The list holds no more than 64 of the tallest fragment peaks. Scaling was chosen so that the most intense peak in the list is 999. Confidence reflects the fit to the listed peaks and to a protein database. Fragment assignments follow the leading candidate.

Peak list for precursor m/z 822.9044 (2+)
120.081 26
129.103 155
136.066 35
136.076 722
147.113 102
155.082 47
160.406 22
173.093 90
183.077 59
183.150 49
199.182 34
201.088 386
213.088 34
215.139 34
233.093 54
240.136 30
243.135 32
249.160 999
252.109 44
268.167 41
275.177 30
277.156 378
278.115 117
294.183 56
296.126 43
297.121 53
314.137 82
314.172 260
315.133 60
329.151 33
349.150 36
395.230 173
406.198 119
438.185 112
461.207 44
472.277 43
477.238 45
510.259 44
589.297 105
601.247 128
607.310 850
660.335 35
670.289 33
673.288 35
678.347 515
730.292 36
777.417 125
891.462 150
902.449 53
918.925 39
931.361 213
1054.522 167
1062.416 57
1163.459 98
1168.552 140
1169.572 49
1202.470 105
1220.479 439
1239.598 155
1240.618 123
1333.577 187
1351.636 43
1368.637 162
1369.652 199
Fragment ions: [(120.081, "immonium F"), (129.103, "y1-18"), (136.076, "immonium Y"), (147.113, "y1"), (173.093, "internal EA-28"), (183.077, "internal EA-18"), (201.088, "internal EA"), (213.088, "internal PD"), (215.139, "internal IE-28"), (243.135, "internal IE"), (249.160, "a2"), (268.167, "internal VAP"), (277.156, "b2"), (278.115, "internal NY"), (294.183, "y2"), (296.126, "internal PDT-18"), (297.121, "internal EAN-18"), (314.137, "internal PDT"), (314.172, "internal IEA"), (315.133, "internal EAN"), (349.150, "internal ANY"), (395.230, "y3"), (406.198, "b3"), (461.207, "internal PDTF"), (477.238, "b4"), (510.259, "y4"), (589.297, "y5-18"), (607.310, "y5"), (660.335, "y6-18"), (678.347, "y6"), (777.417, "y7"), (891.462, "y8"), (1054.522, "y9"), (1239.598, "y11"), (1351.636, "b12"), (1368.637, "y12")]
Possible peptides:
* YIEANYNVAPDTFK (0.99)
Mods: none; Precursor mass error: +6.8 ppm; Explained intensity: 72%; Bond coverage: 12 of 13; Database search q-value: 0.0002; Order not shown by the fragments: Y1-I2

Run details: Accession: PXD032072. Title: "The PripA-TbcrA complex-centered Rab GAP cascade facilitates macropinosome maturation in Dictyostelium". Species: Dictyostelium discoideum. The protease here was trypsin. Mass spectrometer Q Exactive, fragmentation HCD.